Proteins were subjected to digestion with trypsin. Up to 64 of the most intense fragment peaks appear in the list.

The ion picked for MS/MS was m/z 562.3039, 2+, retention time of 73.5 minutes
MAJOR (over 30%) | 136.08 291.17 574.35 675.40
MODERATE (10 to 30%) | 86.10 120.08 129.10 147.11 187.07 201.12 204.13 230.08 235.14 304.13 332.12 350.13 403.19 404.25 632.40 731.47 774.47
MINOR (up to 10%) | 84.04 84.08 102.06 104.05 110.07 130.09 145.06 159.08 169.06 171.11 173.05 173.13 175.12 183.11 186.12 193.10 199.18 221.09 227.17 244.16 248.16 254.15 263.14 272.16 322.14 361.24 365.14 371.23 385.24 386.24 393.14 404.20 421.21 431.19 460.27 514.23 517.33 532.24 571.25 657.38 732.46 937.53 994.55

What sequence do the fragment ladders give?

Neutral mass 1122.593 Da (precursor m/z 562.3039, 2+).

y ions read from the C-terminal end; the starting point is water plus a proton (19.018):
y1 147.11: +128.09 = K
y2 204.13: +57.02 = G
y3 291.17: +87.04 = S
y4 404.25: +113.08 = L/I
y5 517.33: +113.08 = L/I
y6 574.35: +57.02 = G
y7 675.40: +101.05 = T
y8 774.47: +99.07 = V
y9 937.53: +163.06 = Y
y10 994.55: +57.02 = G
From the final y ion to the full peptide (MH+): 129.05 = E

The b ladder begins at 1.007 (a proton) and is read from the N-terminus:
b 187.07: +186.06 = possibly W, or A + D, or E + G (order not shown)
b 350.13: +163.06 = Y

The match is the peptide EGYVTGILSGK. Its calculated mass is 1122.592 Da. These steps cannot tell L from I.

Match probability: 0.99
Assigned peaks:
imm E-H2O	84.04
imm K-NH3	84.08
imm L/I	86.10
a1	102.06
y1-H2O	129.10
y1-NH3	130.09
imm Y	136.08
internal-SG	145.06
y1	147.11
a2	159.08
b2-H2O	169.06
internal-GI	171.11
internal-VT-CO	173.13
internal-VT-H2O	183.11
y2-H2O	186.12
b2	187.07
internal-GY-CO	193.10
internal-IL-CO	199.18
internal-VT	201.12
y2	204.13
internal-GY	221.09
internal-IL	227.17
internal-YV-CO	235.14
internal-TGI-H2O	254.15
internal-YV	263.14
internal-TGI	272.16
y3	291.17
a3	322.14
b3-H2O	332.12
b3	350.13
internal-VTGI	371.23
internal-TGIL	385.24
y4-H2O	386.24
y4	404.25
internal-GYVT	421.21
b4-H2O	431.19
y9-H2O++	460.27
y5	517.33
b5-H2O	532.24
y6	574.35
y7	675.40
y8	774.47
y9	937.53
y10	994.55